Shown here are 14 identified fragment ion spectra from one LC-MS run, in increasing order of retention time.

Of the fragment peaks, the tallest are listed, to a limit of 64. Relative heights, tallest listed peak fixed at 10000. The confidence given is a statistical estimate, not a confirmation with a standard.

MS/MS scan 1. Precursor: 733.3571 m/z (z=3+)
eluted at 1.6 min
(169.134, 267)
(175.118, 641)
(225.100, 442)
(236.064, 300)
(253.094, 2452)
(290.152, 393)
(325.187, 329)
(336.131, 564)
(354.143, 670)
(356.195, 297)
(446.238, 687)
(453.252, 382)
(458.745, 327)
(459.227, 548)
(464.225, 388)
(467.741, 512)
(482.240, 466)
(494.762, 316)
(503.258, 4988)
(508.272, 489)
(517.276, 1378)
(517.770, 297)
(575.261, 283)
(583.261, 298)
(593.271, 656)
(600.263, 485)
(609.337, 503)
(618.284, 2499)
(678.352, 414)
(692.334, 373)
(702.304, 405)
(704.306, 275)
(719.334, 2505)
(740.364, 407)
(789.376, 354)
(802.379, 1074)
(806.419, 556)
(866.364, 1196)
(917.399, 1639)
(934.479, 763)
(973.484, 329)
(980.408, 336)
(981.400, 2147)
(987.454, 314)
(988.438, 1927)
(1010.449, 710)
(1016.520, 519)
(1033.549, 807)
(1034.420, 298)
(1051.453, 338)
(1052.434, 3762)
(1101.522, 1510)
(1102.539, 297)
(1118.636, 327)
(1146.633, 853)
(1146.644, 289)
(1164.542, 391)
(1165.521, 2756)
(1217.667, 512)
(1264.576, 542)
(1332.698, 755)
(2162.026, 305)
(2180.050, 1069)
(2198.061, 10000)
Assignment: DHTKPVQQVLADM(ox)TNGGVDR at M+1 - 0.90
Explained peaks: y5 = 503.258, b2 = 253.094, b9²⁺ = 517.276, b10 = 1146.633, b9 = 1033.549, b8 = 934.479, b12 = 1332.698, y4 = 446.238, b3 = 354.143, y1 = 175.118, b3-H2O = 336.131, b7 = 806.419, b8-NH3²⁺ = 459.227, b9-NH3 = 1016.520, b8²⁺ = 467.741, b11 = 1217.667, b11²⁺ = 609.337, b9-H2O²⁺ = 508.272, b4 = 482.240, a2 = 225.100, b6 = 678.352, b13²⁺ = 740.364, b5²⁺ = 290.152, y11 = 1164.542, b4-H2O = 464.225, y10 = 1051.453, y9 = 980.408, PVQ internal = 325.187, a10 = 1118.636, y10-CH4SO = 987.454, y10-NH3 = 1034.420, VQQ internal = 356.195

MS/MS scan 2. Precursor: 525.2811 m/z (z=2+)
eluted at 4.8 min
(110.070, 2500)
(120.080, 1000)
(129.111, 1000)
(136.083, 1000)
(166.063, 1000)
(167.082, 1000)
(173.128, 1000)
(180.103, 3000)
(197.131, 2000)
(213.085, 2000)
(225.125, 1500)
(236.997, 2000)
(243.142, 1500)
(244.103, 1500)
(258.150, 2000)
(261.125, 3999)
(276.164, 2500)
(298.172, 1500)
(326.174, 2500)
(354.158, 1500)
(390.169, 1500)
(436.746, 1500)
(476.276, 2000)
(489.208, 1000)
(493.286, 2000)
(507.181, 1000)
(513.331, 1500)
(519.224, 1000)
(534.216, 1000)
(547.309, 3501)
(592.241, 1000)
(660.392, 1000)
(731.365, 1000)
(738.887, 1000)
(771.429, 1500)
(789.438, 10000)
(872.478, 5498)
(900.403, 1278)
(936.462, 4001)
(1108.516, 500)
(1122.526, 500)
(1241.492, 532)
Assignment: IM(ox)EIASLEK - 0.99
Explained peaks: y7 = 789.438, y8-CH4SO = 872.478, y8 = 936.462, b2 = 261.125, y5 = 547.309, y2-H2O = 258.150, y4 = 476.276, b3 = 390.169, y7-H2O = 771.429, y6 = 660.392

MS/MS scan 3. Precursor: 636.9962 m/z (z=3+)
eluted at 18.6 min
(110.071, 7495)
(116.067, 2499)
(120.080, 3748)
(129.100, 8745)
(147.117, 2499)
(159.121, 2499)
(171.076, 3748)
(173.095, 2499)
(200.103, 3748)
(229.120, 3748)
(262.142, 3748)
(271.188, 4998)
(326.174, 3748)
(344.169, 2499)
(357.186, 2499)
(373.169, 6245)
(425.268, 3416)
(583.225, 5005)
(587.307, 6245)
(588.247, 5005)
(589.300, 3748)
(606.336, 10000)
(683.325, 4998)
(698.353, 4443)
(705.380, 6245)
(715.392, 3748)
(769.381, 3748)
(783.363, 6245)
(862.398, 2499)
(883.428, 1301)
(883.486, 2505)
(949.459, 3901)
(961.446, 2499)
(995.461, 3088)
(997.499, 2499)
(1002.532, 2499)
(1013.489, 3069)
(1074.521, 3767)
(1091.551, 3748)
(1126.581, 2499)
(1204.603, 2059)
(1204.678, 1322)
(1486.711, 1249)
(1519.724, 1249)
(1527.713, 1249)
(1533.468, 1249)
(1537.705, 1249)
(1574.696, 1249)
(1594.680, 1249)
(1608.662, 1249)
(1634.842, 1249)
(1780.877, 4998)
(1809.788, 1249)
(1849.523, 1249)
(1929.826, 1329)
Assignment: KGSVSFVIDC(cam)TKPVEDK - 0.90
Explained peaks: b6 = 606.336, y3-H2O = 373.169, y5 = 587.307, b7 = 705.380, y16 = 1780.877, immonium F = 120.080, y2 = 262.142, PVE internal = 326.174, b6-NH3 = 589.300, y6 = 715.392, y13²⁺ = 769.381, y10 = 1204.603, y13-H2O = 1519.724

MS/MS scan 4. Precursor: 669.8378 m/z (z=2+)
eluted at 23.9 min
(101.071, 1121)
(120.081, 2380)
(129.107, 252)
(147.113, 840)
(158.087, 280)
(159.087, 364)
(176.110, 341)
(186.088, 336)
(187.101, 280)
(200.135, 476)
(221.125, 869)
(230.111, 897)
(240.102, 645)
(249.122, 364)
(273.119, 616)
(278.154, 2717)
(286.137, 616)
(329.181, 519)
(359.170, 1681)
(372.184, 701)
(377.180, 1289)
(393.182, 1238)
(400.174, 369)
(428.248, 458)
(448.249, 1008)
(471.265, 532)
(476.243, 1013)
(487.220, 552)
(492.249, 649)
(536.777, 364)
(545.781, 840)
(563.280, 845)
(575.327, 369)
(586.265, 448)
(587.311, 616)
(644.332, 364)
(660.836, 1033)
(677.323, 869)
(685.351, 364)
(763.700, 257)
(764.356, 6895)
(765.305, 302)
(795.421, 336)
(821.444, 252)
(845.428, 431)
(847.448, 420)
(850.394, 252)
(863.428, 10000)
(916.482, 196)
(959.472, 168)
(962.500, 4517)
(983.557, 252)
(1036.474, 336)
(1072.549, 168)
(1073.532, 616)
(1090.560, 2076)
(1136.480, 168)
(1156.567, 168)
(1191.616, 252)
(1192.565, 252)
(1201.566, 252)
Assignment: KAFESNAVDVMK - 0.98
Explained peaks: y8 = 863.428, y2 = 278.154, immonium F = 120.081, prec-H2O²⁺ = 660.836, b4 = 476.243, b6 = 677.323, b5 = 563.280, y1 = 147.113, y4 = 492.249, SNA internal = 273.119, AVD internal = 286.137, b2 = 200.135, y8-H2O = 845.428, y6-H2O = 644.332, b11 = 1192.565

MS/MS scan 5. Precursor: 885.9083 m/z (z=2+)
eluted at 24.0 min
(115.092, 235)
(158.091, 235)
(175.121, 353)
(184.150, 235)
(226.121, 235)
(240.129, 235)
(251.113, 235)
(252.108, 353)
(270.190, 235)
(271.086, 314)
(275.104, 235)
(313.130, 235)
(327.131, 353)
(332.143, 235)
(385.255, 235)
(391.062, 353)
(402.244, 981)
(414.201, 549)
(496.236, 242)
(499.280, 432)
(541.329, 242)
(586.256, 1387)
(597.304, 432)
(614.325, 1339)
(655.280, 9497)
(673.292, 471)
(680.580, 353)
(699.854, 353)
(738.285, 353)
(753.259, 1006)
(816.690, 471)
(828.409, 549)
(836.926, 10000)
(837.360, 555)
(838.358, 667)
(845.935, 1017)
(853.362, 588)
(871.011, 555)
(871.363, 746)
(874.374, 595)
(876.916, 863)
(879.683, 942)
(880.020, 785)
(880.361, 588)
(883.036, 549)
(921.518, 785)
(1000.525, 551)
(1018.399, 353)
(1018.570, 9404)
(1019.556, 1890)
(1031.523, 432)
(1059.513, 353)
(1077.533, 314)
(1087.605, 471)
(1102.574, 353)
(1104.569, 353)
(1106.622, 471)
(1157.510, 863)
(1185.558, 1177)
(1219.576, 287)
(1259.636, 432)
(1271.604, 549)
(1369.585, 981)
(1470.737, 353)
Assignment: AGERGDS(ph)PPPLPDNLR - 0.90
Explained peaks: prec-H3PO4²⁺ = 836.926, b7-H3PO4 = 655.280, y9 = 1018.570, b6 = 586.256, y5 = 614.325, y10 = 1185.558, b7 = 753.259, y3 = 402.244, b13 = 1369.585, prec-H2O²⁺ = 876.916, b11 = 1157.510, y8 = 921.518, b4 = 414.201, b13-H3PO4 = 1271.604, y10-H3PO4 = 1087.605, y5-NH3 = 597.304, y12-H3PO4 = 1259.636, y1 = 175.121, PDN internal = 327.131, b11-H3PO4 = 1059.513, y1-NH3 = 158.091

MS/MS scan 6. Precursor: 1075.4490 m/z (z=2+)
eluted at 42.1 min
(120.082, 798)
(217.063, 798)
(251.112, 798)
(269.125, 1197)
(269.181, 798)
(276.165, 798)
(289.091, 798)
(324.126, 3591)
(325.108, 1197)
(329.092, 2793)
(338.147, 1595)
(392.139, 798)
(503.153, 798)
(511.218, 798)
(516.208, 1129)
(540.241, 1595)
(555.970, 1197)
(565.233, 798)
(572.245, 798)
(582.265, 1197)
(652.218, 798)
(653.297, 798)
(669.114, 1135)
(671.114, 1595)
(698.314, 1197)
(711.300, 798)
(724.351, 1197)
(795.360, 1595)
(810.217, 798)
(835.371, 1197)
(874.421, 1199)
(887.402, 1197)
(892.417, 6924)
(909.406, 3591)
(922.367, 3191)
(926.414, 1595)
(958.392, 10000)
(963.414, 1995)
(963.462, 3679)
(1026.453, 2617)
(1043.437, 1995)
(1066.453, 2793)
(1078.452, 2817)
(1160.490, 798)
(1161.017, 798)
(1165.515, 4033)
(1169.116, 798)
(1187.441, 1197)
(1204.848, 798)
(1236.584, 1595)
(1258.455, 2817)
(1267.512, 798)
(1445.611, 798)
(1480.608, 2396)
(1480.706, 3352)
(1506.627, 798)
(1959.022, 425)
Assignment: AYPNGS(ph)PFASDAPPSASYDR - 0.90
Explained peaks: y18²⁺ = 958.392, y8 = 892.417, y11 = 1165.515, y9 = 963.462, y18-H3PO4²⁺ = 909.406, b12 = 1258.455, prec-H2O²⁺ = 1066.453, prec-H3PO4²⁺ = 1026.453, y4 = 540.241, y7 = 795.360, y8-H2O = 874.421, PNG internal = 269.125, y6 = 698.314, b9-H3PO4 = 887.402, b11 = 1187.441, immonium F = 120.082, b6-H3PO4 = 572.245, b6-H2O = 652.218, b12-H3PO4 = 1160.490

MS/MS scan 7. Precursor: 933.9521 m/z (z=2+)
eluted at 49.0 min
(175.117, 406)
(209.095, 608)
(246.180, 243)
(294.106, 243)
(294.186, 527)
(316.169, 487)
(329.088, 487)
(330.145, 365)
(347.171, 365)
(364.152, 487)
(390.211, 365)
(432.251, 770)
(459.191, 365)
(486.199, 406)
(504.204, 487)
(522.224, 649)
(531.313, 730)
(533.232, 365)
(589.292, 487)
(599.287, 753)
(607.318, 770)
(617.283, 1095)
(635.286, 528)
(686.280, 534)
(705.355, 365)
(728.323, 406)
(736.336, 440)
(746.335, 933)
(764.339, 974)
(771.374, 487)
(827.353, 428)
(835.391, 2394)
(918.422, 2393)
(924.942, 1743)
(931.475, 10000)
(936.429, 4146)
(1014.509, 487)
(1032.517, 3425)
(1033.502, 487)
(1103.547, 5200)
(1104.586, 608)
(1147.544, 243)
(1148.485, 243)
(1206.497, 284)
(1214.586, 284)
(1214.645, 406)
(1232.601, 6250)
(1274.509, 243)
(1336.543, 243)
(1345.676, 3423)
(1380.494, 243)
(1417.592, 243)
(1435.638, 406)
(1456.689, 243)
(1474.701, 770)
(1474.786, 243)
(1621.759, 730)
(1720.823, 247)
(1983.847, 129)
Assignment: GTSFEIEATPESSVGEVK - 0.99
Explained peaks: y9 = 931.475, y12 = 1232.601, y11 = 1103.547, b9 = 936.429, y10 = 1032.517, y13 = 1345.676, b8 = 835.391, b9-H2O = 918.422, prec-H2O²⁺ = 924.942, b6-H2O = 617.283, b7 = 764.339, b7-H2O = 746.335, y4 = 432.251, y14 = 1474.701, y5 = 531.313, b5 = 522.224, SFE internal = 364.152, b5-H2O = 504.204, y10-H2O = 1014.509, b10 = 1033.502, b14 = 1435.638, y12-H2O = 1214.586, b17 = 1720.823, y2 = 246.180, y14-H2O = 1456.689

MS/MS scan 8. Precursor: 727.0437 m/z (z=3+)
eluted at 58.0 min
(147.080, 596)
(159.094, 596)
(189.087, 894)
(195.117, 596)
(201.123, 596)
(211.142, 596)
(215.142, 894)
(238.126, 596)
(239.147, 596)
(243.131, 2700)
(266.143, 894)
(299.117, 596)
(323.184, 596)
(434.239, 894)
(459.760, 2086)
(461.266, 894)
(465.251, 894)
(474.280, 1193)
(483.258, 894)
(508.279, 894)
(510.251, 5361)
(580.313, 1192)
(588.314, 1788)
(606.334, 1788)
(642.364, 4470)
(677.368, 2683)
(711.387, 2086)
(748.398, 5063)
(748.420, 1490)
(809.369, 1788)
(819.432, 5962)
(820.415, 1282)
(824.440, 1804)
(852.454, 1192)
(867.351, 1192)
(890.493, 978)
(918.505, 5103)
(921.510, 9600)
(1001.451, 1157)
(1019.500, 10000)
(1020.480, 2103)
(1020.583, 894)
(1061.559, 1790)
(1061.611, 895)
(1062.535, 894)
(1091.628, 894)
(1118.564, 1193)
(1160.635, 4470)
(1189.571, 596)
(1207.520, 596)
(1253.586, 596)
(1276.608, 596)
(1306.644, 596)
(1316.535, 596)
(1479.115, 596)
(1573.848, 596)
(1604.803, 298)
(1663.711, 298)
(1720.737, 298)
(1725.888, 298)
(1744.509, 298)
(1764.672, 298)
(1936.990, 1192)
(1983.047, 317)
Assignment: LEPPAPAATAAAVPIS(ph)PATTPR - 0.90
Explained peaks: y9 = 1019.500, y9-H3PO4 = 921.510, y9²⁺ = 510.251, y6 = 642.364, b13 = 1160.635, b2 = 243.131, y7-H3PO4 = 711.387, b12 = 1061.559, y7 = 809.369, y10 = 1118.564, y20 = 1936.990, a2 = 215.142, PPAPA internal = 434.239, y9-H3PO4²⁺ = 461.266, PAATAA internal = 483.258, b5 = 508.279, y10-H3PO4 = 1020.583, y11-H3PO4 = 1091.628, y17-H3PO4 = 1573.848, y18-NH3 = 1725.888

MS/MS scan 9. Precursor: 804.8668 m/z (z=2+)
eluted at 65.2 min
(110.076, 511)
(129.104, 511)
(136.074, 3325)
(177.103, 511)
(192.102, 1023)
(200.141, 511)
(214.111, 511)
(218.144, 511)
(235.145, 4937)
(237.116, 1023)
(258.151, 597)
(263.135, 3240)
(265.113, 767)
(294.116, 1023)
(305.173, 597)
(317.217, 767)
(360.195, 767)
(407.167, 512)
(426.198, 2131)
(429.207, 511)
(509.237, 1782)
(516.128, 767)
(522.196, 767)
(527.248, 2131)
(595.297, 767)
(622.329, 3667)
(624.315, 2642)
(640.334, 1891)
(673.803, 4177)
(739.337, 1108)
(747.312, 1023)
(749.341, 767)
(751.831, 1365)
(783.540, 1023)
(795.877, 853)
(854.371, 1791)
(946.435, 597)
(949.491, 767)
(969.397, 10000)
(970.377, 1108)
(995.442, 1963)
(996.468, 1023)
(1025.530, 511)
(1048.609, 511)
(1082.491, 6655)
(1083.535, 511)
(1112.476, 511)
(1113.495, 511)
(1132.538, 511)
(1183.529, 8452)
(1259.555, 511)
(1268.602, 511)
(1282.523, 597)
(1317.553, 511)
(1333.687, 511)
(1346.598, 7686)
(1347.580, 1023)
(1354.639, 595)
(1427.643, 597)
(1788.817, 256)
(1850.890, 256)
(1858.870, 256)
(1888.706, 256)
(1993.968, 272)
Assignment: YVYTIDDDC(cam)FVAK - 0.99
Explained peaks: y8 = 969.397, y10 = 1183.529, y11 = 1346.598, y9 = 1082.491, a2 = 235.145, y11²⁺ = 673.803, b5-H2O = 622.329, immonium Y = 136.074, b2 = 263.135, y5 = 624.315, b3 = 426.198, b4 = 527.248, b5 = 640.334, y7 = 854.371, b4-H2O = 509.237, y6 = 739.337, y3 = 317.217, y12-H2O = 1427.643, y1-H2O = 129.104

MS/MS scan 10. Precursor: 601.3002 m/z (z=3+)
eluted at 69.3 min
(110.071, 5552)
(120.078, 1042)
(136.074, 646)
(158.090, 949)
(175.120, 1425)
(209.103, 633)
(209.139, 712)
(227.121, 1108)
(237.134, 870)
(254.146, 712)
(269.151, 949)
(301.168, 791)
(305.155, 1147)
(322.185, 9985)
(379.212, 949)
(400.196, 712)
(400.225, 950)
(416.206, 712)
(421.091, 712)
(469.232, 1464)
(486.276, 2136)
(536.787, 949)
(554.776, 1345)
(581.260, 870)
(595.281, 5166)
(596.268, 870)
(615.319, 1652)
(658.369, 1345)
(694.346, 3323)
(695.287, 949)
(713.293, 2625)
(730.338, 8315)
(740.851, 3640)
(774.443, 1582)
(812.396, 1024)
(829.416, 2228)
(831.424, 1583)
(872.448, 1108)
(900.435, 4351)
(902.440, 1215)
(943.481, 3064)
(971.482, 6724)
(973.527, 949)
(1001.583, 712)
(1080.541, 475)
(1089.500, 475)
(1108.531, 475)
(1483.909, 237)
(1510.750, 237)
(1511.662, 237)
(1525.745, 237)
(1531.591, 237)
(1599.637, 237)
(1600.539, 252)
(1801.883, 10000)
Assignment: RSLEEDVAAHVTGDFR - 0.99
Explained peaks: prec = 1801.883, y2 = 322.185, b6 = 730.338, b9 = 971.482, immonium H = 110.071, y5 = 595.281, b8 = 900.435, b14²⁺ = 740.851, y6 = 694.346, a9 = 943.481, b7 = 829.416, b4 = 486.276, b5 = 615.319, y7 = 831.424, b4-NH3 = 469.232, y1 = 175.120, b10²⁺ = 554.776, y8 = 902.440, y2-NH3 = 305.155, a8 = 872.448, y1-NH3 = 158.090, VAAH internal = 379.212, y10²⁺ = 536.787, HV internal = 237.134, HV-CO internal = 209.139, y7²⁺ = 416.206, AH internal = 209.103, a10 = 1080.541, b10 = 1108.531

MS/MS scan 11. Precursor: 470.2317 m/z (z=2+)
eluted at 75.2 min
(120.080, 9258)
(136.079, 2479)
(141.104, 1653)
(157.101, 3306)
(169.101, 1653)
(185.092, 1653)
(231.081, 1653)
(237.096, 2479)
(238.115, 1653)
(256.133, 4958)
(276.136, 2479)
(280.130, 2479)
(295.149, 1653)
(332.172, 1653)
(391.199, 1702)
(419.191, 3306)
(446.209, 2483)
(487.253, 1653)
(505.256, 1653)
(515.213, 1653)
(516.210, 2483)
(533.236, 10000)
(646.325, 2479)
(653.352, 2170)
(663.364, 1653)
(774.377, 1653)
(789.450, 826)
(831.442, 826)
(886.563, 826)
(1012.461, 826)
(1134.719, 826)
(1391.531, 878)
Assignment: SPAYNIQF - 0.99
Explained peaks: b5 = 533.236, immonium F = 120.080, b3 = 256.133, b4 = 419.191, b5-NH3 = 516.210, y2-H2O = 276.136, b6 = 646.325, a4 = 391.199, b2 = 185.092, b3-H2O = 238.115, b7 = 774.377

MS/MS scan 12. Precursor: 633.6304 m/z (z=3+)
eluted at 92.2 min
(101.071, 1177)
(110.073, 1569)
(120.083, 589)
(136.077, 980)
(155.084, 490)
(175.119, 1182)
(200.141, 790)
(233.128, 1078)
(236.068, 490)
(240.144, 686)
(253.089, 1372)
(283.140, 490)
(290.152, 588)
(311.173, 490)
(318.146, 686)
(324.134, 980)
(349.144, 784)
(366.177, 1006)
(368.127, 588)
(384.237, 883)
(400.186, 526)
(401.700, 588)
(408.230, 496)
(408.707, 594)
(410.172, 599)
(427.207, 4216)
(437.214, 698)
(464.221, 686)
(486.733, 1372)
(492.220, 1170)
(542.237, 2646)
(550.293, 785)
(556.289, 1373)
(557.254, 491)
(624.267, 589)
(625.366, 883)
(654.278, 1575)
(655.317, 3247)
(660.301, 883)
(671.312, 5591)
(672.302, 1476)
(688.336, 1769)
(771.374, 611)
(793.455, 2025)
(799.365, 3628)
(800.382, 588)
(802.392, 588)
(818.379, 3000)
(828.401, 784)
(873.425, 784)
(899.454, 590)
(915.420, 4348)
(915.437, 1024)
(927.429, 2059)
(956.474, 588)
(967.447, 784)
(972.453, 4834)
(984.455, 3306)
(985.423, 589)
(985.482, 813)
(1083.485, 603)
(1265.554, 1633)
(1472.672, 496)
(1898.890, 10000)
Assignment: NLRGDDQQGPYLDHDR - 0.99
Explained peaks: prec = 1898.890, b6 = 671.312, y8 = 972.453, y3 = 427.207, b7 = 799.365, b9 = 984.455, y5 = 655.317, y6 = 818.379, y4 = 542.237, b8 = 927.429, b6-NH3 = 654.278, immonium H = 110.073, y11²⁺ = 672.302, b5 = 556.289, y8²⁺ = 486.733, y1 = 175.119, immonium Q = 101.071, y7 = 915.437, LDH internal = 366.177, immonium Y = 136.077, b3 = 384.237, a2 = 200.141, GPY internal = 318.146, b8²⁺ = 464.221, a7 = 771.374, y9-NH3 = 1083.485, y3-NH3 = 410.172, y6-H2O = 800.382, b7²⁺ = 400.186, b13 = 1472.672, QGP internal = 283.140

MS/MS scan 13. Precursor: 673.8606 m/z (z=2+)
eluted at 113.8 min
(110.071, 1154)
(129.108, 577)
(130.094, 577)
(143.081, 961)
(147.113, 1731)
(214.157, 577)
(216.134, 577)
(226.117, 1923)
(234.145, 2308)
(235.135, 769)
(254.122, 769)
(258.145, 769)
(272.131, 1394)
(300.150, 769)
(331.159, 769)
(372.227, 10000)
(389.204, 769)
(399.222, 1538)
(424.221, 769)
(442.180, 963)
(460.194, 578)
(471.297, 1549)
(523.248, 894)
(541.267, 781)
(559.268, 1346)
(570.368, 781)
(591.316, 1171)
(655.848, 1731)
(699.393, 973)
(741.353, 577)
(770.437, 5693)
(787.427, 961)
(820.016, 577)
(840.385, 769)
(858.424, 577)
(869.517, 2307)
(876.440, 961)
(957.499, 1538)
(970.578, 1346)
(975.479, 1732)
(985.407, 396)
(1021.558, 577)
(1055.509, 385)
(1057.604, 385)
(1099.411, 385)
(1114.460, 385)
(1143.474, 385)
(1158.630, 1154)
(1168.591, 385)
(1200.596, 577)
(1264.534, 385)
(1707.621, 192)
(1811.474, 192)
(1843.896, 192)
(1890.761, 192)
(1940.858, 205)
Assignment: STTSTVAEVVPQK - 0.99
Explained peaks: y3 = 372.227, y7 = 770.437, y8 = 869.517, y1 = 147.113, y4 = 471.297, b10-H2O = 957.499, b3-H2O = 272.131, b6-H2O = 559.268, y9 = 970.578, y11 = 1158.630, y6 = 699.393, b9 = 876.440, y5 = 570.368, y2-NH3 = 258.145, TSTV internal = 389.204, b9-H2O = 858.424, b12 = 1200.596, y10 = 1057.604

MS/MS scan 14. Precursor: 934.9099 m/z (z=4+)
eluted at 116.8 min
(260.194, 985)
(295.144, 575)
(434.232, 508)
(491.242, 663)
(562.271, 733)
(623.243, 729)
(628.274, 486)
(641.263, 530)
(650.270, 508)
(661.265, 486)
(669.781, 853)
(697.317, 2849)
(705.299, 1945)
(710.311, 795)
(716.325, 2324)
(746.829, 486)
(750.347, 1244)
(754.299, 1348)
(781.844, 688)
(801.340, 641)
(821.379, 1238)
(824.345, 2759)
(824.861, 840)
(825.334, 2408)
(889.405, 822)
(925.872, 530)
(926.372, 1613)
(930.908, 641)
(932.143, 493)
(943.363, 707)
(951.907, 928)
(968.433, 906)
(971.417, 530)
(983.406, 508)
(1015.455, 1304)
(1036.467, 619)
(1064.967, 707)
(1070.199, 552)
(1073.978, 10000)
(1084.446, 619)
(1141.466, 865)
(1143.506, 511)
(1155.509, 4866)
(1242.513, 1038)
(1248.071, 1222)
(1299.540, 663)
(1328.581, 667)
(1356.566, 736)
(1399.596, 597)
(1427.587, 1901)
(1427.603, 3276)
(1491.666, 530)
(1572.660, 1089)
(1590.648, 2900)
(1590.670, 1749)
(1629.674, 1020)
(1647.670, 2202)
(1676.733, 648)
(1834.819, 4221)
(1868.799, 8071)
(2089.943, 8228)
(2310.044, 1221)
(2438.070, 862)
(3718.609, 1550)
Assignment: DNQQHMATGTGTGGAYGPGTGTGGAYGQQGHAGMAGTGEK - 0.99
Explained peaks: y24²⁺ = 1073.978, y23 = 2089.943, prec²⁺ = 1868.799, y25²⁺ = 1155.509, y20 = 1834.819, b15 = 1427.603, y23³⁺ = 697.317, b17²⁺ = 824.345, b7 = 825.334, y24³⁺ = 716.325, b17 = 1647.670, b15-H2O²⁺ = 705.299, b16 = 1590.670, b8 = 926.372, b6 = 754.299, y11 = 1015.455, y8 = 750.347, y9 = 821.379, y28²⁺ = 1248.071, y25 = 2310.044, b16-H2O = 1572.660, b12 = 1242.513, b17-H2O = 1629.674, b20²⁺ = 951.907, y21²⁺ = 968.433, b11 = 1141.466, y27 = 2438.070, b14-H2O²⁺ = 669.781, y19²⁺ = 889.405, b14 = 1356.566, b5 = 623.243, y24-H2O²⁺ = 1064.967, y16²⁺ = 781.844, y14 = 1328.581, y5 = 491.242, b13 = 1299.540, y18 = 1676.733, b10 = 1084.446, y23-H2O²⁺ = 1036.467, a15 = 1399.596, b13-H2O²⁺ = 641.263, y33³⁺ = 971.417, y15 = 1491.666, y12 = 1143.506, y4 = 434.232, b13²⁺ = 650.270, b9 = 983.406

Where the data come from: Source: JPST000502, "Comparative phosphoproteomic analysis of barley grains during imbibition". Sample details: organism: Hordeum vulgare; strain: Golden Promise; material: embryo; extract: phosphopeptide enrichment (HAMMOC, titania). Proteins were subjected to digestion with trypsin. The mass spectrometer used for acquisition was TripleTOF 5600.